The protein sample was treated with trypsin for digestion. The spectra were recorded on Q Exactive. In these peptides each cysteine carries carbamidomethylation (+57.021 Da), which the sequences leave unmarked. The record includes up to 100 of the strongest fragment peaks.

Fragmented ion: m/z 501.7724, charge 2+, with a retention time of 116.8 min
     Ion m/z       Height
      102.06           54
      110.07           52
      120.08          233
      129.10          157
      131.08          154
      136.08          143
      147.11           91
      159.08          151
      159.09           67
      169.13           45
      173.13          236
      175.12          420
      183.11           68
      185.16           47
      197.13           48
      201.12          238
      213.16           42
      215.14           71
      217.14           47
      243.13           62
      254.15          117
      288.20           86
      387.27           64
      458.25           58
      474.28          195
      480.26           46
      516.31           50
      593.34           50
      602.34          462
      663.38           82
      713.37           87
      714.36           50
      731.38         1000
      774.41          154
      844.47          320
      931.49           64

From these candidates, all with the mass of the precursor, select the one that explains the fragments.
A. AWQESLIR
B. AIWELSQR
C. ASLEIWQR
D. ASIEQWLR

Option D.

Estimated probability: 99%
Fragment assignments: 102.06 [imm. E], 131.08 [a2], 159.08 [b2], 159.09 [imm. W], 173.13 [internal SI-28], 175.12 [y1], 183.11 [internal SI-18], 201.12 [internal SI], 215.14 [internal IE-28], 243.13 [internal IE], 254.15 [b3-18], 288.20 [y2], 474.28 [y3], 602.34 [y4], 713.37 [y5-18], 714.36 [y5-17], 731.38 [y5], 844.47 [y6], 931.49 [y7]